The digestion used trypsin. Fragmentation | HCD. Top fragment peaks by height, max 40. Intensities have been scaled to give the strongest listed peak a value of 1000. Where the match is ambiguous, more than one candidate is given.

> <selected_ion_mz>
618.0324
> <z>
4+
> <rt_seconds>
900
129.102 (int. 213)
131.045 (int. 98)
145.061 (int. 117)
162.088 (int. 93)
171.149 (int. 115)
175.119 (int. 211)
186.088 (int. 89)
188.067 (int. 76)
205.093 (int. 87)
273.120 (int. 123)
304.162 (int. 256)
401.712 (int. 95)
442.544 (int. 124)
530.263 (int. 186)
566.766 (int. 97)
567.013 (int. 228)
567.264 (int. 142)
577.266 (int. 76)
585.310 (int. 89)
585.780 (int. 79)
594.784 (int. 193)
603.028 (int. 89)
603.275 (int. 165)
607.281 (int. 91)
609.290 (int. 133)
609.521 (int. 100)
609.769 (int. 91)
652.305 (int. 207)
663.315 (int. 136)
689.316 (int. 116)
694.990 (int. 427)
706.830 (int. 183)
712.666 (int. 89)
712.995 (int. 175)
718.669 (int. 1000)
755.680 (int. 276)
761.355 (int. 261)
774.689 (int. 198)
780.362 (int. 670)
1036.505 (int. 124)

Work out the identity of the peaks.
175.119 y1 +R
304.162 y2 +E
401.712 y6^2
530.263 y8^2 +QE
594.784 y9^2 +E
663.315 y10^2 +H
442.544 y10^3
706.830 y11^2 +S
609.290 y14^3 +RQE
652.305 y15^3 +E
694.990 y16^3 +Q
718.669 y17^3 +A
761.355 y18^3 +Q
780.362 y19^3 +G
131.045 b1 +[Carbamyl]-S
188.067 b2 +G
585.780 y9-H2O^2
186.088 internal GQ

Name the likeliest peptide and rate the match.
[Carbamyl]-SGQAQERQESHEQEVNREER
Estimated probability: 99%

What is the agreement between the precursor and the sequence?
Error in ppm: -0.8 (calculated m/z 618.0329).

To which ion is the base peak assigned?
The peak at m/z 718.669 is the ion y17^3, which here means the last 17 residues (AQERQESHEQEVNREER), charge 3+.